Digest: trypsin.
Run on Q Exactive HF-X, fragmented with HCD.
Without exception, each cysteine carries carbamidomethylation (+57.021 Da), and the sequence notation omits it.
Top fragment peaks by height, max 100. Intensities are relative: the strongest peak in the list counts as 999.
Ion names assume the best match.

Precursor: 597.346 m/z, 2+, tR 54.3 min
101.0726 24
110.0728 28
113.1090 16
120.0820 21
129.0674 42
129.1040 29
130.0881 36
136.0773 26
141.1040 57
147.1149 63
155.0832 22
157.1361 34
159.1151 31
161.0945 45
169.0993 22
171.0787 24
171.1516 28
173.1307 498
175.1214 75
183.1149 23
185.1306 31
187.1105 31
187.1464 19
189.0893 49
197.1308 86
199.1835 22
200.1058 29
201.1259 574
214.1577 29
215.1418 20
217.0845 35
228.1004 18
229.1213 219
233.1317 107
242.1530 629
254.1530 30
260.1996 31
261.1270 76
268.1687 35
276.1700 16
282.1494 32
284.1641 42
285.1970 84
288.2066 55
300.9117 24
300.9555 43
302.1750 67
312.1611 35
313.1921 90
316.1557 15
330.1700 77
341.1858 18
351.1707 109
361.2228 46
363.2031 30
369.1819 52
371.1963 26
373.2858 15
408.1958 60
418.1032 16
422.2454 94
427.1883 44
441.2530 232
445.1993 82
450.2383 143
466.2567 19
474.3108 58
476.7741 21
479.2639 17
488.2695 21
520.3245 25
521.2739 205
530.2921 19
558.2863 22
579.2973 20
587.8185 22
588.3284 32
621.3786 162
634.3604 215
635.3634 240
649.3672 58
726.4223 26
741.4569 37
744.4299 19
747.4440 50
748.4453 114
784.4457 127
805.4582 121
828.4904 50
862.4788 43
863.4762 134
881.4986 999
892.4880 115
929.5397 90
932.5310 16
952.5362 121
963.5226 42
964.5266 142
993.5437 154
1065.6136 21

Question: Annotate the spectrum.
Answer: 175.12 y1+ +R; 361.22 y3+ +SV; 474.31 y4+ +I; 621.38 y5+ +F; 784.45 y6+ +Y; 881.50 y7+ +P; 441.25 y7++; 952.54 y8+ +A; 476.77 y8++; 1065.61 y9+ +L; 129.07 b2+ +GA; 242.15 b3+ +L; 313.19 b4+ +A; 101.07 a2+; 214.16 a3+; 285.20 a4+; 408.20 int. PYF; 120.08 imm F; 136.08 imm Y

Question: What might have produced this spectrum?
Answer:
#1 GALAPYFISVR 0.99
Likely interfering peptide: DLTDILASSTR/2 at m/z 596.32, with 229.12 b2+; 276.17 y2+; 330.17 b3+; 363.20 y3+; 445.20 b4+; 450.24 y4+; 521.27 y5+; 558.29 b5+; 634.36 y6+; 747.44 y7+; 862.48 y8+; 963.52 y9+